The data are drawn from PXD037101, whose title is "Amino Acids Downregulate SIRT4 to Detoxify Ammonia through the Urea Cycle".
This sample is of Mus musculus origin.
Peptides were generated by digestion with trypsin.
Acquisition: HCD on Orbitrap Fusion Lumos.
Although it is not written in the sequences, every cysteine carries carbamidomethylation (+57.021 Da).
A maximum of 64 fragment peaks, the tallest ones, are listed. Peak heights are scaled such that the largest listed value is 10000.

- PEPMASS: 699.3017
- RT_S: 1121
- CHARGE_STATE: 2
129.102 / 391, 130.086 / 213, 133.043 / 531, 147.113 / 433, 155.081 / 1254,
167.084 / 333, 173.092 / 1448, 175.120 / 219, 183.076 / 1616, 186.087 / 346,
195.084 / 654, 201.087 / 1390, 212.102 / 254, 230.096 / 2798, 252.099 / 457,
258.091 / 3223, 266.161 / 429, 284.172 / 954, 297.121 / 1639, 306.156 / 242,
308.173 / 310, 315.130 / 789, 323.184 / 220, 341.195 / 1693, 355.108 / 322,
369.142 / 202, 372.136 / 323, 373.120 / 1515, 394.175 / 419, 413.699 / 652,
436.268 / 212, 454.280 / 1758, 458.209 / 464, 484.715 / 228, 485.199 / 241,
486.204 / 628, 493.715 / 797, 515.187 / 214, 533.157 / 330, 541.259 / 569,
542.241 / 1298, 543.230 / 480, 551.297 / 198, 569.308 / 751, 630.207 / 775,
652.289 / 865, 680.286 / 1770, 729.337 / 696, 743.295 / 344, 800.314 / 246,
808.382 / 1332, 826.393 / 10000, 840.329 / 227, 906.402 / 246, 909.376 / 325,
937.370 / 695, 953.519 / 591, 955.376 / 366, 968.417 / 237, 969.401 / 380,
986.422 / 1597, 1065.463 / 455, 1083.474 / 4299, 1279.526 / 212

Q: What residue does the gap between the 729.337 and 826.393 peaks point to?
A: The match is proline (P): gap 97.056, residue mass 97.053.

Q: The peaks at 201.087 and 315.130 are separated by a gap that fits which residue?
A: The gap comes to 114.043. The residue that fits is asparagine (N), residue mass 114.043.

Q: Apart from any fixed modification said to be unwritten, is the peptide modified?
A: Modifications to report: none.

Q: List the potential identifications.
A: EANPCPCDIGHK, probability 99%

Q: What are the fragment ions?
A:
| m/z | ion |
|---|---|
| 147.113 | y_1 |
| 284.172 | y_2 |
| 341.195 | y_3 |
| 454.280 | y_4 |
| 569.308 | y_5 |
| 729.337 | y_6 |
| 826.393 | y_7 |
| 413.699 | y_7++ |
| 986.422 | y_8 |
| 493.715 | y_8++ |
| 1083.474 | y_9 |
| 542.241 | y_9++ |
| 201.087 | b_2 |
| 315.130 | b_3 |
| 129.102 | y_1-H2O |
| 130.086 | y_1-NH3 |
| 266.161 | y_2-H2O |
| 323.184 | y_3-H2O |
| 436.268 | y_4-H2O |
| 551.297 | y_5-H2O |
| 808.382 | y_7-H2O |
| 968.417 | y_8-H2O |
| 969.401 | y_8-NH3 |
| 484.715 | y_8-H2O++ |
| 485.199 | y_8-NH3++ |
| 1065.463 | y_9-H2O |
| 183.076 | b_2-H2O |
| 297.121 | b_3-H2O |
| 394.175 | b_4-H2O |
| 173.092 | a_2 |
| 186.087 | internal AN |
| 212.102 | internal NP |
| 230.096 | internal PC-CO |
| 258.091 | internal PC |
| 308.173 | internal IGH |
| 372.136 | internal NPC |
| 373.120 | internal PCD |
| 486.204 | internal PCDI |
| 630.207 | internal PCPCD |
| 680.286 | internal PCDIGH |
| 133.043 | C(cam) immonium |

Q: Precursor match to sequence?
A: Theoretical m/z 699.3005; mass error +1.8 ppm.

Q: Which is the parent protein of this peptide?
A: Carboxymethylenebutenolidase homolog (Cmbl, Q8R1G2), residues 4 to 15.

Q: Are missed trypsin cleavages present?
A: Zero.

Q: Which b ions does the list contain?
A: b2 and b3.